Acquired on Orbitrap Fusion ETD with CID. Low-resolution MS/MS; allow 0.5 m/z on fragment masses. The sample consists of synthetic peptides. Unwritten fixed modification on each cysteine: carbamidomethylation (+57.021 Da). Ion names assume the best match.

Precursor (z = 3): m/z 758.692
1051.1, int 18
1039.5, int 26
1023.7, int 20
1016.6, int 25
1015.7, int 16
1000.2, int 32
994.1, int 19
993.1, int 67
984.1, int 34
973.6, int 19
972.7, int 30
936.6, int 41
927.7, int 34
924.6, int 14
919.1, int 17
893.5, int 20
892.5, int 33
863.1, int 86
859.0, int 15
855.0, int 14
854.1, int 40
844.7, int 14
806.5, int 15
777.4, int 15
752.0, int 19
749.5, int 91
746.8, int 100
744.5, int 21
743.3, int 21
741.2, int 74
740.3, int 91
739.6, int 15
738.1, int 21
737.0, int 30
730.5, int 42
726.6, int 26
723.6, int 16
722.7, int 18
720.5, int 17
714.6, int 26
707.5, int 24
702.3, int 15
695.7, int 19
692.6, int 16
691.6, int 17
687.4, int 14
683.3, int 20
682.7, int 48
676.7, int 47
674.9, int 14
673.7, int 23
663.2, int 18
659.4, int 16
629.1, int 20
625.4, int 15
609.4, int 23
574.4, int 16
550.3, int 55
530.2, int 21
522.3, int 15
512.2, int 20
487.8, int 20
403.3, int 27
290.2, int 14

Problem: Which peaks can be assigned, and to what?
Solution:
y2 +DR: 290.2
y3 +I: 403.3
y4 +F: 550.3
y5 +L: 663.2
y6 +N: 777.4
y7 +D: 892.5
y8 +F: 1039.5
y15(2+): 859.0
b9(2+): 487.8
b14(2+): 749.5
b15(2+) +N: 806.5
b16(2+) +L: 863.1
b17(2+) +F: 936.6
b18(2+) +I: 993.1
b16-18(2+): 854.1
b18-18(2+): 984.1
b7-18 or b14-18(2+): 740.3
y7 iso1: 893.5

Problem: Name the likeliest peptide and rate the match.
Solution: RVSSQAEDTSSSFDNLFIDR
Confidence: secure, 99%

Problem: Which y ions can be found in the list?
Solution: y2, y3, y4, y5, y6, y7, y8 and y15.

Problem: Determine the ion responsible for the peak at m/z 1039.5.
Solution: m/z 1039.5 represents y8, namely the last 8 residues (FDNLFIDR), charge 1+.

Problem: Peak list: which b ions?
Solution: b9, b14, b15, b16, b17 and b18.